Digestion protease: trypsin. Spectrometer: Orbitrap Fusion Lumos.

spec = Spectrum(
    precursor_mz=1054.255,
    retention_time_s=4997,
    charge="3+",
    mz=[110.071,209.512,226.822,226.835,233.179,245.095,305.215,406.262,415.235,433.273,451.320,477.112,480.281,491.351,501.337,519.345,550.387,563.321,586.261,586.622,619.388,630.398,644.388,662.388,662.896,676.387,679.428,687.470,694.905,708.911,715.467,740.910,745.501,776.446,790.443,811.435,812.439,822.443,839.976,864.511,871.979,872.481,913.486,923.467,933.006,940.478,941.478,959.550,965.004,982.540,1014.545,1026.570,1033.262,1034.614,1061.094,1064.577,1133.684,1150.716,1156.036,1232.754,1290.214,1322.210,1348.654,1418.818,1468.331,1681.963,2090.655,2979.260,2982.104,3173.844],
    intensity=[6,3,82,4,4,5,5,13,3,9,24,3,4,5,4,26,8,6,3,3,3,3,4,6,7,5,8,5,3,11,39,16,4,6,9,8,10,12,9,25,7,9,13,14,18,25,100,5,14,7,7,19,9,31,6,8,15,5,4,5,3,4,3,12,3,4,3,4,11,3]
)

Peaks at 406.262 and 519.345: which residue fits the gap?
The interval measures 113.083 and matches leucine or isoleucine (L/I), residue mass 113.084.

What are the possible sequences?
(+304.21)-TIPVPM(+15.99)VVGHEYVGEVVGIGQEVK(+304.21) (confidence 0.99)

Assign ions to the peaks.
451.320 [y1], 550.387 [y2], 679.428 [y3], 864.511 [y5], 1034.614 [y7], 1133.684 [y8], 1232.754 [y9], 1418.818 [y11], 406.262 [b1], 519.345 [b2], 715.467 [b4], 959.550 [b6], 676.387 [b10²⁺], 740.910 [b11²⁺], 822.443 [b12²⁺], 871.979 [b13²⁺], 965.004 [b15²⁺], 1014.545 [b16²⁺], 501.337 [b2-H2O], 1150.716 [b9-CH4SO], 491.351 [a2], 687.470 [a4], 110.071 [imm(H)], 305.215 [intact tag], 872.481 [b13²⁺ iso1]

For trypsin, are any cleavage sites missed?
Missed cleavages: none.